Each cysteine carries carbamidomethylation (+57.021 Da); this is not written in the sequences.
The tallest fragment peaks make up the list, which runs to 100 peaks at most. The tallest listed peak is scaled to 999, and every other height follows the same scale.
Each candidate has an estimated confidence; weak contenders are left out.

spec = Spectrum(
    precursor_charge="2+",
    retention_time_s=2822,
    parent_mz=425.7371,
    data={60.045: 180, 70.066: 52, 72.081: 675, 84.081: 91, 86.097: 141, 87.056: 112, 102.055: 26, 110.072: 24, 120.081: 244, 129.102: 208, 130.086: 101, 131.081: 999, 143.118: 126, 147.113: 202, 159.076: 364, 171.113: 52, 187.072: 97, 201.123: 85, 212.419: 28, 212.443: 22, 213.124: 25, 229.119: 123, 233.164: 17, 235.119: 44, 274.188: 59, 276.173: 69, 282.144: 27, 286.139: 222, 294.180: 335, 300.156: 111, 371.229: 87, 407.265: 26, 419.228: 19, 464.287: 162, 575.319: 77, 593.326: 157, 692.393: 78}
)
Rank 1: SAVEGLFK (very high)
Mods: none; Error: +0.0 ppm; Bonds covered: 6 of 7; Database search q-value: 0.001; Protein: Large ribosomal subunit protein uL23 (rplW, A0A1I7NCW7); Location: 44-51; Order not fixed by the main ion series: S1-A2
Ion assignments:
- 131.08: a2
- 72.08: imm. V
- 159.08: b2
- 294.18: y2
- 120.08: imm. F
- 286.14: VEG internal
- 129.10: y1-H2O
- 147.11: y1
- 60.05: a1
- 464.29: y4
- 593.33: y5
- 86.10: imm. L/I
- 143.12: AV-CO internal
- 229.12: VE internal
- 300.16: AVE internal
- 130.09: y1-NH3
- 187.07: EG internal
- 84.08: imm. K-NH3
- 201.12: VE-CO internal
- 692.39: y6
- 575.32: y5-H2O
- 276.17: y2-H2O
- 171.11: AV internal
- 282.14: AVE-H2O internal
- 102.06: imm. E
- 407.27: y3

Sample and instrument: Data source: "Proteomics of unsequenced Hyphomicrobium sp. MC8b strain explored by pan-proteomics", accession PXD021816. The sample comes from Hyphomicrobium sp. MC8b. Protein digestion was performed with trypsin. The mass spectrometer was Q Exactive HF.